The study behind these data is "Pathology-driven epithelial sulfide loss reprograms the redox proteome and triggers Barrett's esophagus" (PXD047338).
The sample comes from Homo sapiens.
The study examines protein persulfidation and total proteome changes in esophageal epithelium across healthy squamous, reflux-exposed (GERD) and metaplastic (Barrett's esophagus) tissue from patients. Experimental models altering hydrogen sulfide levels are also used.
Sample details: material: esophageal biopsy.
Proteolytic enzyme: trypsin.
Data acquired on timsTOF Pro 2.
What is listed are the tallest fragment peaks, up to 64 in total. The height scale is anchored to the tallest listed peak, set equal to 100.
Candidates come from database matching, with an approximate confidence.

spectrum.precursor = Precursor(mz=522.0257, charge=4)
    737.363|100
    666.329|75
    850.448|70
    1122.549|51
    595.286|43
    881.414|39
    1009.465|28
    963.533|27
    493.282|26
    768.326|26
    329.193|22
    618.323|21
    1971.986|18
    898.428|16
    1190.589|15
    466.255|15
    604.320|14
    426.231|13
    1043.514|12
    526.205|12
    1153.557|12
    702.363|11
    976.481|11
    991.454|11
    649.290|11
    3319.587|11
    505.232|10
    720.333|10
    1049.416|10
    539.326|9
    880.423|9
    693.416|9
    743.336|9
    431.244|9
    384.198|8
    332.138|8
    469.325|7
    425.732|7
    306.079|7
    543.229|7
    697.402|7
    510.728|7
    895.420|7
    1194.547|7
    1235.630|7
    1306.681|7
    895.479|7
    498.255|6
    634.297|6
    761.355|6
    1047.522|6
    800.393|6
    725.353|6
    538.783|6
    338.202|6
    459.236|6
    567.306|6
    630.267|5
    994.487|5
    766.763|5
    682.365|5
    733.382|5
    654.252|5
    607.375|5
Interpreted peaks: {"y3": 329.193, "b6-H2O²⁺": 338.202, "y8²⁺": 425.732, "y4": 466.255, "y5": 595.286, "b11²⁺": 618.323, "y6": 666.329, "b6": 693.416, "y7-NH3": 720.333, "y7": 737.363, "y15-NH3²⁺": 800.393, "y8": 850.448, "y9": 963.533, "b9-H2O": 976.481, "b9": 994.487, "b10": 1122.549, "b11": 1235.630, "y18": 1971.986}
Top hit: INKLHSEGDQLLAAEHPGR
P(correct): 99%
Other possibilities: none in contention
Calculated mass: 2084.0763 Da
From protein: Periplakin (PPL, O60437)
Location: 270-288
Stretches of unproven order: N2-S6, E7-D9, P17-R19